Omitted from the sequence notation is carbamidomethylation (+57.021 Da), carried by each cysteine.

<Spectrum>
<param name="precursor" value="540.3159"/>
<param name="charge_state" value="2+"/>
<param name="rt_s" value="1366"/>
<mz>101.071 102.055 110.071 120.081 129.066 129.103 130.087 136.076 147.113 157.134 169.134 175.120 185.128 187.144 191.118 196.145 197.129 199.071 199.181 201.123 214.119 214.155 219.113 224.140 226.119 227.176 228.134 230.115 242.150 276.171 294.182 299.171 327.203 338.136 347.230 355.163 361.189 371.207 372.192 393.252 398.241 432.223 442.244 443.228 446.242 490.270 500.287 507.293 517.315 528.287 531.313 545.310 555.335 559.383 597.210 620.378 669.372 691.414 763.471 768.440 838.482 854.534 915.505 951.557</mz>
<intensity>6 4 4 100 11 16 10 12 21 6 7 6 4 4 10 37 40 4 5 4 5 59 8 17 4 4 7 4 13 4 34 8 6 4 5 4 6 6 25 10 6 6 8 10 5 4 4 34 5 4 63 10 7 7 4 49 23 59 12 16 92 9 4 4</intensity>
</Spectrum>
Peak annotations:
| m/z | ion |
|---|---|
| 147.113 | y1 |
| 294.182 | y2 |
| 393.252 | y3 |
| 507.293 | y4 |
| 620.378 | y5 |
| 691.414 | y6 |
| 838.482 | y7 |
| 242.150 | b2 |
| 129.103 | y1-H2O |
| 130.087 | y1-NH3 |
| 276.171 | y2-H2O |
| 490.270 | y4-NH3 |
| 224.140 | b2-H2O |
| 371.207 | b3-H2O |
| 372.192 | b3-NH3 |
| 442.244 | b4-H2O |
| 443.228 | b4-NH3 |
| 555.335 | b5-H2O |
| 669.372 | b6-H2O |
| 768.440 | b7-H2O |
| 915.505 | b8-H2O |
| 101.071 | a1 |
| 214.155 | a2 |
| 531.313 | prec-H2O 2+ |
| 157.134 | AI-CO internal |
| 185.128 | AI internal |
| 191.118 | FA-CO internal |
| 214.119 | NV internal |
| 219.113 | FA internal |
| 228.134 | IN internal |
| 299.171 | AIN internal |
| 327.203 | INV internal |
| 361.189 | NVF internal |
| 398.241 | AINV internal |
| 446.242 | FAIN internal |
| 120.081 | imm. F |
Top hit: QIFAINVFK
ID confidence: secure
PTMs: none
Elemental formula: C53H82N12O12
Matched intensity: 77%
Backbone bonds with an ion: 7 of 8
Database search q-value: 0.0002
Protein: Chemotaxis protein CheV (VC_2006, Q9KQJ2)
Observed mass: 1078.617 Da
Order not fixed by the main ion series: Q1-I2

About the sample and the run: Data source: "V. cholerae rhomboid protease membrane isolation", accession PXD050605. Species of origin: Vibrio cholerae O1 biovar El Tor str. N16961. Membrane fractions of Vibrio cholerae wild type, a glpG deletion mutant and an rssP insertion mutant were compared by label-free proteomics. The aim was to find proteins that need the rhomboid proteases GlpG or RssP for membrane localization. Sample conditions: strain: N16961; material: membrane fraction; fraction: gel band 10. The protein sample was treated with trypsin for digestion. Instrument of acquisition: Orbitrap Fusion Lumos.